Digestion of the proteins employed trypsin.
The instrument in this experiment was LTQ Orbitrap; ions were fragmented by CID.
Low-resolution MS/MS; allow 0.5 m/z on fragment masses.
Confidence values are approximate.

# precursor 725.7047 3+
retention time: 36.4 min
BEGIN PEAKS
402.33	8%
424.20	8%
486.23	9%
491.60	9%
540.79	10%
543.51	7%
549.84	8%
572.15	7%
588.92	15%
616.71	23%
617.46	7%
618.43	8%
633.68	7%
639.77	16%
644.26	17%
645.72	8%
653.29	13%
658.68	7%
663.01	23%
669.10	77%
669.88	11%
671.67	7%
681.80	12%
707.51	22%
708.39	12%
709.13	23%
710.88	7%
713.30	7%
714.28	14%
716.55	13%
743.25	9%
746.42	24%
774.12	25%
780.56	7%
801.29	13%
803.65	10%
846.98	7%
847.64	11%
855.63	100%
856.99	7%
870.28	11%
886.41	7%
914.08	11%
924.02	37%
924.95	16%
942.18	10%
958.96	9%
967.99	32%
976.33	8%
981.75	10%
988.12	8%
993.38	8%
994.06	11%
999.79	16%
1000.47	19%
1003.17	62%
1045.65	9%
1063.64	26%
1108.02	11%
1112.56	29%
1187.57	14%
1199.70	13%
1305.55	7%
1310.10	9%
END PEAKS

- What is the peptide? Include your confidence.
  GIASHYLQELSETEQSVKR
Confidence in the match: high

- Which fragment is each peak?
  402.33  y3
588.92  y10^2
616.71  y15^3
645.72  y16^3
653.29  y11^2
669.10  y17^3
746.42  y6
774.12  y13^2
847.64  y7
855.63  y14^2
924.02  y15^2
1003.17  y17^2
1063.64  y9
1112.56  b10
1199.70  b11
1305.55  y11